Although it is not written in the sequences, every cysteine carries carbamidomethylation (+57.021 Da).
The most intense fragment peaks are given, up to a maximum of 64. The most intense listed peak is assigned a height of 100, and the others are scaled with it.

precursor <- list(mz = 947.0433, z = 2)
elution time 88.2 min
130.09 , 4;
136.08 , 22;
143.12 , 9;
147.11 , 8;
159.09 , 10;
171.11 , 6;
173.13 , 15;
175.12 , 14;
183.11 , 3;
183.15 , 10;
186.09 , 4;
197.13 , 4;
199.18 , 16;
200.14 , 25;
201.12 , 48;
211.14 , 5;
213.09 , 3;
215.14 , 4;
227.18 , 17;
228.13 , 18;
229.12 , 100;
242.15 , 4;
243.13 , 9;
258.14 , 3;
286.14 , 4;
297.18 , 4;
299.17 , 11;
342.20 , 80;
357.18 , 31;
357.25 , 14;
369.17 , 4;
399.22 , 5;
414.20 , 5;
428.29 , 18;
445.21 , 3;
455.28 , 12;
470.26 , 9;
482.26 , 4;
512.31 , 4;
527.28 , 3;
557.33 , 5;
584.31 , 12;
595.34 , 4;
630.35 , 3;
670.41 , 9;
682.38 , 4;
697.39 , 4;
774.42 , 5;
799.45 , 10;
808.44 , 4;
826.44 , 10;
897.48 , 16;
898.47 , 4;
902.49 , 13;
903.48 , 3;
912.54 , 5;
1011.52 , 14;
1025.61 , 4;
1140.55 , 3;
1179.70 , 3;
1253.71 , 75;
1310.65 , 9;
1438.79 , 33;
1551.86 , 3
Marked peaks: 147.11 [y1 +K]; 357.25 [y3 +PI]; 428.29 [y4 +A]; 557.33 [y5 +E]; 670.41 [y6 +L]; 799.45 [y7 +E]; 912.54 [y8 +L]; 1025.61 [y9 +L]; 1253.71 [y11 +PM]; 1438.79 [y13 +GQ]; 229.12 [b2 +DL]; 342.20 [b3 +L]; 455.28 [b4 +I]; 512.31 [b5 +G]; 130.09 [y1-NH3]; 682.38 [y12-H2O++]; 201.12 [a2]; 143.12 [internal-IG-CO]; 171.11 [internal-IG]; 183.15 [internal-PI-CO]; 186.09 [internal-GQ]; 199.18 [internal-LL-CO]; 211.14 [internal-PI]; 215.14 [internal-LE-CO]; 227.18 [internal-LL]; 243.13 [internal-LE]; 299.17 [internal-IGQ]; 584.31 [internal-PMLLE]; 697.39 [internal-PMLLEL]
Top candidate: DLLIGQPMLLELEAPIK
Probability: 99%
Next best: none
Molecular formula: C87H149N19O25S; Calculated mass: 1892.0693 Da; Mass error: +1.5 ppm; Intensity explained: 65%; Protein: Serine/threonine-protein phosphatase (PHATRDRAFT_50645, B7FRF1); Protein positions: 54-70; Taxon: Phaeodactylum tricornutum; Neutral mass: 1892.072 Da

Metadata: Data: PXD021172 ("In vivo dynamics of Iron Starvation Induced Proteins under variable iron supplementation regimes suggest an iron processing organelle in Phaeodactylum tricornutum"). This sample is of Phaeodactylum tricornutum origin. Proteolysis: trypsin. Measurements were performed with Q Exactive Plus as the instrument.